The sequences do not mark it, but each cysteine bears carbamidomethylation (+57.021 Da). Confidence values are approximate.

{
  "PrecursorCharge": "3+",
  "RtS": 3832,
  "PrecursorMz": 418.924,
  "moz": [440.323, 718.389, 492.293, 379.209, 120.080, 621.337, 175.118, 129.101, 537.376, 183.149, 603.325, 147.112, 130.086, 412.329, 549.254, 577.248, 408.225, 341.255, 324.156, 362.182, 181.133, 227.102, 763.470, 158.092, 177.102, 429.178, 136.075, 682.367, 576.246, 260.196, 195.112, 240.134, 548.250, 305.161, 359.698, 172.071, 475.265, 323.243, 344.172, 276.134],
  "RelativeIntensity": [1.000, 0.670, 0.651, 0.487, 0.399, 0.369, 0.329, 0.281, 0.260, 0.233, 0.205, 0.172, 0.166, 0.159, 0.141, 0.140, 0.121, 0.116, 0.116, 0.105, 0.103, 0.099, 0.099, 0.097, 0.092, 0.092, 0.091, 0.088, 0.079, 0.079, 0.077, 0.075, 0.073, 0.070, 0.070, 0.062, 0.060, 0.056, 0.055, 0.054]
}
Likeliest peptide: KVIVPPELGFR (99%)
Bonds covered: 7 of 10 | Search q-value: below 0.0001 | Order not fixed by the main ion series: K1-I3, G9-F10
Fragment matches: immonium F at 120.080; y1-NH3 at 158.092; y1 at 175.118; internal-PP at 195.112; internal-PE at 227.102; y2-NH3 at 305.161; b3-H2O at 323.243; internal-PPE at 324.156; b3 at 341.255; y6^2+ at 359.698; y3-NH3 at 362.182; y3 at 379.209; y7^2+ at 408.225; a4 at 412.329; b4 at 440.323; y4-NH3 at 475.265; y4 at 492.293; b5 at 537.376; y5-H2O at 603.325; y5 at 621.337; y6 at 718.389; b7 at 763.470

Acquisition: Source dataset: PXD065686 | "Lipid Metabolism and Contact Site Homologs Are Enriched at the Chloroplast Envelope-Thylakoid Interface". Taxon: Lathyrus oleraceus. The sample: material: chloroplast membrane fraction; extract: sucrose gradient membrane fraction, in-gel tryptic digest. Proteolysis: trypsin. The instrument used was Orbitrap Eclipse.